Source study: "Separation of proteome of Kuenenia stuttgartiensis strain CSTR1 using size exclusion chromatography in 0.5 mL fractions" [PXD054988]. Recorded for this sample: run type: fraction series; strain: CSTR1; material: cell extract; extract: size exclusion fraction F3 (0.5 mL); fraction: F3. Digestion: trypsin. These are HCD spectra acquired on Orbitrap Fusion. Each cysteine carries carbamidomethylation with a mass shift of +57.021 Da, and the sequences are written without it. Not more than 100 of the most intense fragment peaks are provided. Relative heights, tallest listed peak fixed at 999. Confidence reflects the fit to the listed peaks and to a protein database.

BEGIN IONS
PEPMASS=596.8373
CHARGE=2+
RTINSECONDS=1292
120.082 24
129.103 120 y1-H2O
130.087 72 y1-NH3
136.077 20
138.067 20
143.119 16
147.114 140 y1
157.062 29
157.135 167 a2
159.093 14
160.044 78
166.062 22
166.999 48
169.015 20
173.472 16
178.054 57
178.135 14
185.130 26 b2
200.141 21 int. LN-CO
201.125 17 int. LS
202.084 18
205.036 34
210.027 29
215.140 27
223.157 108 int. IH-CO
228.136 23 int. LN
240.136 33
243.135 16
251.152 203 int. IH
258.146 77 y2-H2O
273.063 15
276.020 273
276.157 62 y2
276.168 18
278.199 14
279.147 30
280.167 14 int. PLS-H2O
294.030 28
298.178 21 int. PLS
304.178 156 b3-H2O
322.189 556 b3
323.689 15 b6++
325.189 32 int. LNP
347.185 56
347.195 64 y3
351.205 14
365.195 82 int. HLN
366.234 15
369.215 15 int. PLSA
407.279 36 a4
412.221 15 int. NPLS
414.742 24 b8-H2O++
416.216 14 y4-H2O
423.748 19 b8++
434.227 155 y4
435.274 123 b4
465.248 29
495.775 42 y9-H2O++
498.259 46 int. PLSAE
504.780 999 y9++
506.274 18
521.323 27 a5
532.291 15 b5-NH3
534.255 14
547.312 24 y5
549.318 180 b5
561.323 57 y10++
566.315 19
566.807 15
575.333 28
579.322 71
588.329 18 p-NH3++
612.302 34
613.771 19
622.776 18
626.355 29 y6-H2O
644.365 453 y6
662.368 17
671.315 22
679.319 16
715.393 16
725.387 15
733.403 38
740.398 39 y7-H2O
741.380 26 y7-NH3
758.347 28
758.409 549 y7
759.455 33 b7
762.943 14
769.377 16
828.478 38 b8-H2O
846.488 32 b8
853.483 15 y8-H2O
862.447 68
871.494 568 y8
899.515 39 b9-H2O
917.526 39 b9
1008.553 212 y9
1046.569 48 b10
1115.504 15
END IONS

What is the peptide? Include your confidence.
AIHLNPLSAEK
Confidence in the match: almost certain, 99%
Not ruled out: nothing close

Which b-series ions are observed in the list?
b2, b3, b4, b5, b6, b7, b8, b9 and b10.